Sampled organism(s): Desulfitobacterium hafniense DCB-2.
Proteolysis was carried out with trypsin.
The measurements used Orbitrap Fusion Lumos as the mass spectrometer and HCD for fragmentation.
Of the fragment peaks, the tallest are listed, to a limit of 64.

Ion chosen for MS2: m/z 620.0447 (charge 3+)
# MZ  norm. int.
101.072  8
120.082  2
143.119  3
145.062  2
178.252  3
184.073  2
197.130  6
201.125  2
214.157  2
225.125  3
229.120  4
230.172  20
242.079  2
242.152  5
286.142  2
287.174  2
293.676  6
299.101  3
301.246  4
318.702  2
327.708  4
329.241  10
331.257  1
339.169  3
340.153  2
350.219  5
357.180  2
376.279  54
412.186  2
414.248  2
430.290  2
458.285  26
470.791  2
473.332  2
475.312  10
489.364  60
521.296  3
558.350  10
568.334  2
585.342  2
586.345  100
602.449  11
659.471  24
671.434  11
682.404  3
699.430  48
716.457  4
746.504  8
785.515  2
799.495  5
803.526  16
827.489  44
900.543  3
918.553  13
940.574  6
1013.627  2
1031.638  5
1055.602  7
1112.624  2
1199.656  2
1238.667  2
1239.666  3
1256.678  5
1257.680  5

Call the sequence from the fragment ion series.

Precursor: m/z 620.0447; charge: 3+; neutral mass: 1857.112 Da.

In the y series, reading runs from the C-terminus and begins at water plus a proton (19.018):
y1 376.279: +357.261 = K(+229.16)
y2 489.364: +113.085 = L/I
y3 602.449: +113.085 = L/I
y4 659.471: +57.022 = G
y5 746.504: +87.033 = S
y6 803.526: +57.022 = G
y7 918.553: +115.027 = D
y8 1031.638: +113.085 = L/I
Intact peptide (MH+) less the final y ion: 826.48 = an unassigned stretch

b-ion ladder, read starting at the N-terminus, from a single proton (1.007):
b1 329.241: +328.234 = V with the terminal +229.16
b2 458.285: +129.044 = E
b3 586.345: +128.060 = Q
b4 699.430: +113.085 = L/I
b5 827.489: +128.059 = Q
b6 940.574: +113.085 = L/I
b7 1055.602: +115.028 = D
b8 1112.624: +57.022 = G
b9 1199.656: +87.032 = S
b10 1256.678: +57.022 = G
What remains between the final b ion and the whole peptide (MH+, less water)? 583.43 = an unassigned stretch

The peptide comes out as (tmt)-VEQIQLDGSGLLK(tmt), calculated mass 1857.098 Da. The ladders do not distinguish L from I.

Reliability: confident, 99%
Assignments: [(586.345, "b3"), (489.364, "y2"), (376.279, "y1"), (699.430, "b4"), (827.489, "b5"), (458.285, "b2"), (659.471, "y4"), (230.172, "whole tag"), (803.526, "y6"), (918.553, "y7"), (671.434, "a4"), (602.449, "y3"), (558.350, "a3"), (329.241, "b1"), (101.072, "imm Q"), (746.504, "y5"), (1055.602, "b7"), (940.574, "b6"), (799.495, "a5"), (1031.638, "y8"), (1257.680, "b10 M+1"), (242.152, "internal QI"), (1256.678, "b10"), (301.246, "a1"), (229.120, "internal LD"), (900.543, "y7-H2O"), (1239.666, "b10-H2O M+1"), (682.404, "b4-NH3"), (1238.667, "b10-H2O"), (430.290, "a2"), (286.142, "internal LDG"), (357.180, "internal QLD"), (785.515, "y6-H2O"), (214.157, "internal QI-CO"), (568.334, "b3-H2O"), (1013.627, "y8-H2O"), (1112.624, "b8"), (201.125, "internal LD-CO"), (145.062, "internal GS"), (1199.656, "b9")]